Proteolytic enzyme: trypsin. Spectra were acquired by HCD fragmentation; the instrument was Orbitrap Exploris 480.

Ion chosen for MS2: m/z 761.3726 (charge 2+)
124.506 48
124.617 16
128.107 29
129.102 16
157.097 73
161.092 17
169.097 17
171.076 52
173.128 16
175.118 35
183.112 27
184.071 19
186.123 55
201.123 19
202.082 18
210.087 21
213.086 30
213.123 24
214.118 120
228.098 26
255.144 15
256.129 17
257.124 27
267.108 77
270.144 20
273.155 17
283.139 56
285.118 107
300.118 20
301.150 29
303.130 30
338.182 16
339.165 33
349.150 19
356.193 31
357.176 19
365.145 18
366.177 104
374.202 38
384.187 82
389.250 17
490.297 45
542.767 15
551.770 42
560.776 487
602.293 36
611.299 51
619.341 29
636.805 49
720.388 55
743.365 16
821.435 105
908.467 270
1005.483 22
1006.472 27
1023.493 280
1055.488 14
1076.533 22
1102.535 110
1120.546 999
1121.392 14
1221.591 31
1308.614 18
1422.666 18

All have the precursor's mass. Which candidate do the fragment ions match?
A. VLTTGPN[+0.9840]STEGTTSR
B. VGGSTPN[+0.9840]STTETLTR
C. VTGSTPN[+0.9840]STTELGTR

Option: B; peptide: VGGSTPN[+0.9840]STTETLTR. How many b and y ions does each candidate match? 2 for A, 17 for B and 4 for C.

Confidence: high
What each peak is: a2 at 129.10 | b2 at 157.10 | y1 at 175.12 | GGS-H2O internal at 184.07 | a3 at 186.12 | GGS internal at 202.08 | PN[+0.9840] internal at 213.09 | b3 at 214.12 | a4 at 273.16 | b4-H2O at 283.14 | PN[+0.9840]S internal at 300.12 | b4 at 301.15 | GGST internal at 303.13 | b5-H2O at 384.19 | y3 at 389.25 | y4 at 490.30 | y10-H2O(2+) at 551.77 | y10(2+) at 560.78 | y11-H2O(2+) at 602.29 | y11(2+) at 611.30 | y5 at 619.34 | y6 at 720.39 | y7 at 821.44 | y8 at 908.47 | y9-H2O at 1005.48 | y9-NH3 at 1006.47 | y9 at 1023.49 | y10-H2O at 1102.54 | y10 at 1120.55 | y11 at 1221.59 | y12 at 1308.61 | y14 at 1422.67